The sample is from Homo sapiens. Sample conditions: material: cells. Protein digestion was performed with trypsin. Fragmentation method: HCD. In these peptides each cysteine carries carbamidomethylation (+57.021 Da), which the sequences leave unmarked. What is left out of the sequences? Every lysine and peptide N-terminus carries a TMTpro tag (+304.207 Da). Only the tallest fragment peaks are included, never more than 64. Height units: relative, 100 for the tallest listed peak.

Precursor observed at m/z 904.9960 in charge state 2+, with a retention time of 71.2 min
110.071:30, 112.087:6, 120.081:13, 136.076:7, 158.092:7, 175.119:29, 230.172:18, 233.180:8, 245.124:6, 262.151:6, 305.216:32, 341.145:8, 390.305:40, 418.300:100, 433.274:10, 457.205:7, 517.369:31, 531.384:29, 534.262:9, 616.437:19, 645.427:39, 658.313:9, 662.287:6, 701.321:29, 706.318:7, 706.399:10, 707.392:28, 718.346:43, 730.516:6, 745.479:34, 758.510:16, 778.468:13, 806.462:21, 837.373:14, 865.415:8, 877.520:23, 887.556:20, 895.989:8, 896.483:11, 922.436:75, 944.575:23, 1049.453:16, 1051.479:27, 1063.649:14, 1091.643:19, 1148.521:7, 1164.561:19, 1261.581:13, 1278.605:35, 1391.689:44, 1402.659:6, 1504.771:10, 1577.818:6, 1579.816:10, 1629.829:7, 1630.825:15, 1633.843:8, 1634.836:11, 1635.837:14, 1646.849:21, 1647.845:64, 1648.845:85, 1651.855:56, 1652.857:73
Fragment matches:
y1: 175.119
y2: 262.151
y5: 534.262
y7: 718.346
y8: 865.415
y9: 922.436
y10: 1051.479
y11: 1164.561
y12: 1278.605
y13: 1391.689
b1: 418.300
b2: 531.384
b3: 645.427
b4: 758.510
b5: 887.556
b6: 944.575
b7: 1091.643
y1-NH3: 158.092
y2-NH3: 245.124
y7-NH3: 701.321
y12-NH3: 1261.581
a1: 390.305
a4: 730.516
a7: 1063.649
precursor-H2O++: 895.989
precursor-NH3++: 896.483
PSGSQ internal: 457.205
immonium R-NH3: 112.087
immonium F: 120.081
whole tag: 305.216
Peptide call: LLNLEGFPSGSQSR (confidence 0.99)
Mods: only the fixed ones
Elemental formula: C73[13C]7H130N20[15N]2O25
Error: +1.2 ppm
Bond coverage: 10 of 13
Measured neutral mass: 1807.977 Da
Order not shown by the fragments: P8-S9, G10-Q12